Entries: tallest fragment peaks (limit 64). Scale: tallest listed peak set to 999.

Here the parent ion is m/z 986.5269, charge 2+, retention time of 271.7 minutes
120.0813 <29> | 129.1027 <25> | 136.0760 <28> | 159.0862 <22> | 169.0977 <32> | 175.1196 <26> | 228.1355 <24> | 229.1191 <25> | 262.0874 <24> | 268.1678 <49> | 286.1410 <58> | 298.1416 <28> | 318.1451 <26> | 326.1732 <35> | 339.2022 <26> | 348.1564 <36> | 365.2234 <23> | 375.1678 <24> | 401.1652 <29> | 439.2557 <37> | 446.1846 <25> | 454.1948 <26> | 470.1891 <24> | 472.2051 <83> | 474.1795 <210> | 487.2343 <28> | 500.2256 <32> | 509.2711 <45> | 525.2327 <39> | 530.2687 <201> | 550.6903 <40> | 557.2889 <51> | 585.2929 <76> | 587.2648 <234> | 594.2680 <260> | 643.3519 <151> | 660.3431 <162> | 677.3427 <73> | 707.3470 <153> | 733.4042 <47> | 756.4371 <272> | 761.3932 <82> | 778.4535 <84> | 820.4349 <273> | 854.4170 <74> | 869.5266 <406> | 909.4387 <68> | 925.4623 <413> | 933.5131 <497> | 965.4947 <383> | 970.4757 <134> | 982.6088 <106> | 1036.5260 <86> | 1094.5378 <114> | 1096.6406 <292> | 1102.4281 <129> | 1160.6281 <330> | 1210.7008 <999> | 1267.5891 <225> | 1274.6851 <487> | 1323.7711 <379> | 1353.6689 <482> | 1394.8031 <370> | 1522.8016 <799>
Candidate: IDGVEALNNILLIGM[Oxidation]TNR (90%)
Molecular formula: C84H146N24O28S | Calculated mass: 1971.0459 Da | Precursor error: -3.4 ppm | Share of listed intensity explained: 38% | Backbone bonds with an ion: 10 of 17 | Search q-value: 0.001 | Precursor neutral mass: 1971.039 Da | Order not shown by the fragments: I1-D2, V4-A6, N9-I10, G14-N17
Peak identities:
* 175.12 = y1+
* 229.12 = b2+
* 286.14 = b3+
* 401.17 = int. DGVE
* 530.27 = y5-CH4SO+
* 585.29 = b6+
* 594.27 = y5+
* 643.35 = y6-CH4SO+
* 707.35 = y6+
* 756.44 = y7-CH4SO+
* 820.43 = y7+
* 869.53 = y8-CH4SO+
* 909.44 = b9-NH3+
* 933.51 = y8+
* 982.61 = y9-CH4SO+
* 1160.63 = y10+
* 1274.69 = y11+
* 1323.77 = y12-CH4SO+

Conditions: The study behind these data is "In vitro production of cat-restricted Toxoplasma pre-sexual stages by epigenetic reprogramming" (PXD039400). The study's record names Homo sapiens and Toxoplasma gondii RH. Conditions of this sample: strain: RH AP2XII-1 mAID / AP2XI-2 mAID; material: infected human foreskin fibroblast cells; genotype: AP2XII-1 and AP2XI-2 conditional double knockdown (auxin-inducible degron); treatment: indole-3-acetic acid (AP2 depletion); time: 48 h; medium: DMEM with 10% fetal bovine serum. Peptides were generated by digestion with trypsin. Instrument for these spectra: Q Exactive HF.